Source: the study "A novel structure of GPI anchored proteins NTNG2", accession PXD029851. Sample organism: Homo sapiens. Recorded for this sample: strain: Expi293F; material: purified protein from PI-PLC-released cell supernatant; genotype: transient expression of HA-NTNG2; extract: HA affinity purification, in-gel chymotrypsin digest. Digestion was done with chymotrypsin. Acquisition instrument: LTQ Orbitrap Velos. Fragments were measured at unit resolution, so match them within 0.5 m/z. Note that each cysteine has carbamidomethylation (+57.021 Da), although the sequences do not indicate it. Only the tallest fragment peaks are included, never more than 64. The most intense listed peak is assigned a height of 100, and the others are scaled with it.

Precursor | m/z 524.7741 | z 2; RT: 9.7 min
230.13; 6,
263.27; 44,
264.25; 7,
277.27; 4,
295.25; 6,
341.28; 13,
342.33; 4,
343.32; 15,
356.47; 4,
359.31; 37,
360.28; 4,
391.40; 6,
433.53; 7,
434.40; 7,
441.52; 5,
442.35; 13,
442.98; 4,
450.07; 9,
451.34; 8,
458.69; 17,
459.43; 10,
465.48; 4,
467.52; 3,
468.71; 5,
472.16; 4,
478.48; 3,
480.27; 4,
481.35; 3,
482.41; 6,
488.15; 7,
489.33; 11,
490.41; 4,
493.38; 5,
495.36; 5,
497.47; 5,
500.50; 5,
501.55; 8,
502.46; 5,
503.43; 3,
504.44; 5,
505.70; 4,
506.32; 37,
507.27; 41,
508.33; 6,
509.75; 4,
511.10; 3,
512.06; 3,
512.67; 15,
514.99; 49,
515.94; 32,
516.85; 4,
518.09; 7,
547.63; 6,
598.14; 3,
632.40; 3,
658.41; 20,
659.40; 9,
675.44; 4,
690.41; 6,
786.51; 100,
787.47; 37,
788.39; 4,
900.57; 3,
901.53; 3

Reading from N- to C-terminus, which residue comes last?
The residue is phenylalanine (F).

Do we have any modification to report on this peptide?
None.

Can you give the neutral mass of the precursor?
1047.534 Da, the result of (m/z minus 1.00728) times 2.

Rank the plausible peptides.
* RSDEAVKPF - 0.99

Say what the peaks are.
786.51 is b7; 263.27 is y2; 359.31 is b3; 787.47 is b7 M+1; 658.41 is b6; 341.28 is b3-H2O; 442.35 is b8++; 659.40 is b6 M+1; 488.15 is b4; 690.41 is y6; 391.40 is y3; 360.28 is b3 M+1

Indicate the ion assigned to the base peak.
The signal at m/z 786.51 is annotated b7: the first 7 residues (RSDEAVK), charge 1+.